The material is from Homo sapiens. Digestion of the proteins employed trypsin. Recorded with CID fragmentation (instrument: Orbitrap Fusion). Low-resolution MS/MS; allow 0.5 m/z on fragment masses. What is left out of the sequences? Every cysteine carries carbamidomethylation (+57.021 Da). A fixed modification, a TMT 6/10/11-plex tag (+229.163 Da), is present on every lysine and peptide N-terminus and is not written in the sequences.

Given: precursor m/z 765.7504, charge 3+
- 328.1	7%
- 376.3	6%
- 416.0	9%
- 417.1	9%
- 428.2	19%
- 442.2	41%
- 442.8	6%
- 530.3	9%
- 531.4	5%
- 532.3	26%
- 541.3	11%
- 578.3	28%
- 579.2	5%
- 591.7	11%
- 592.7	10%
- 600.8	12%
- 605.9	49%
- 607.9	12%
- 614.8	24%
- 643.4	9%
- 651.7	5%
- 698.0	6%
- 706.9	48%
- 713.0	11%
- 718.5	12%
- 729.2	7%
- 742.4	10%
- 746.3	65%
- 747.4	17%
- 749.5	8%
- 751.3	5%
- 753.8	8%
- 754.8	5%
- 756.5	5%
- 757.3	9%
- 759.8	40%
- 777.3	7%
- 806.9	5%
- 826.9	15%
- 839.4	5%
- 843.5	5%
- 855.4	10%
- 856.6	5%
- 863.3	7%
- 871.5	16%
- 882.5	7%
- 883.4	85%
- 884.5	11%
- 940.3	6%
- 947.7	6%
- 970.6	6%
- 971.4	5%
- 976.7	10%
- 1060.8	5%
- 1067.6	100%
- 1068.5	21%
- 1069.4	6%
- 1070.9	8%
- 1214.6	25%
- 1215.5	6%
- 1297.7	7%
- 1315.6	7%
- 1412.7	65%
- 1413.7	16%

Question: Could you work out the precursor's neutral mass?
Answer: It comes to 2294.229 Da, via (m/z − 1.00728) × 3.

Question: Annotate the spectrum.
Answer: 1067.6 y10; 883.4 b6 or b14^2+; 1412.7 y13; 746.3 b5; 605.9 b9-H2O^2+; 706.9 y13^2+; 442.2 b6^2+; 759.8 precursor-H2O^3+; 578.3 b3; 1214.6 y11; 614.8 b9^2+; 1068.5 y10 M+1; 747.4 b5 M+1; 871.5 y8; 1413.7 y13 M+1; 826.9 b13^2+; 607.9 y11^2+; 541.3 b8^2+ or y15^3+; 713.0 b11^2+; 855.4 a6; 742.4 y7; 530.3 y5; 643.4 y6; 1315.6 y12; 777.3 b12^2+; 970.6 y9; 698.0 y13-H2O^2+; 1215.5 y11 M+1; 579.2 b3 M+1

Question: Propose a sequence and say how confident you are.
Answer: GYQPAHPTFPVEVLINAGR
How sure: 99%

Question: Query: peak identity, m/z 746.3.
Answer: m/z 746.3 is assigned as b5, that is, the first 5 residues (GYQPA), charge 1+.